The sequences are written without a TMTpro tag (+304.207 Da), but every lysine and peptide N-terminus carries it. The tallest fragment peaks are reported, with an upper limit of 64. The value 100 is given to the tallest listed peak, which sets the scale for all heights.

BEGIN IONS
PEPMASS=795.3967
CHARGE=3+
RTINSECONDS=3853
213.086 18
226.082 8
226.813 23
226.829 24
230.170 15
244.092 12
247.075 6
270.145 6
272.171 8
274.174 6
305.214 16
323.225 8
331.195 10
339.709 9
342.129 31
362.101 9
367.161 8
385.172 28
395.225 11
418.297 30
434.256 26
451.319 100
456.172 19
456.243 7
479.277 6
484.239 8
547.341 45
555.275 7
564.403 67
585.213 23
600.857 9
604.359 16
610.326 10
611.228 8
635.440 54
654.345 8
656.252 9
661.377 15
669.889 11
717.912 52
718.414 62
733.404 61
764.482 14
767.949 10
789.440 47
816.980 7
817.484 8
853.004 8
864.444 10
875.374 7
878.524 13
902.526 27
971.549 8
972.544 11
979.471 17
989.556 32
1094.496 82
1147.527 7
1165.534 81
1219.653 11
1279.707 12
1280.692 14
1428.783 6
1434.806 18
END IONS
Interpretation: ELGEMDDAPDENEALK (high, 99%)
Modified residues: only the fixed ones | Formula: C88[13C]14H164N20[15N]4O38S | Mass error: -1.2 ppm | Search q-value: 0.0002 | Observed mass: 2383.168 Da
Peak identities: 213.086 (int PD), 226.082 (int EN-H2O), 244.092 (int EN), 247.075 (int MD), 305.214 (whole tag), 342.129 (int PDE), 362.101 (int MDD), 434.256 (b1), 451.319 (y1), 456.172 (int PDEN), 547.341 (b2), 564.403 (y2), 585.213 (int PDENE), 604.359 (b3), 610.326 (y8++), 635.440 (y3), 656.252 (int PDENEA), 733.404 (b4), 764.482 (y4), 864.444 (b5), 878.524 (y5), 979.471 (b6), 989.556 (y6-H2O), 1094.496 (b7), 1147.527 (b8-H2O), 1165.534 (b8), 1219.653 (y8)

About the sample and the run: Peptides were generated by digestion with trypsin. Acquisition was done on Orbitrap Fusion Lumos.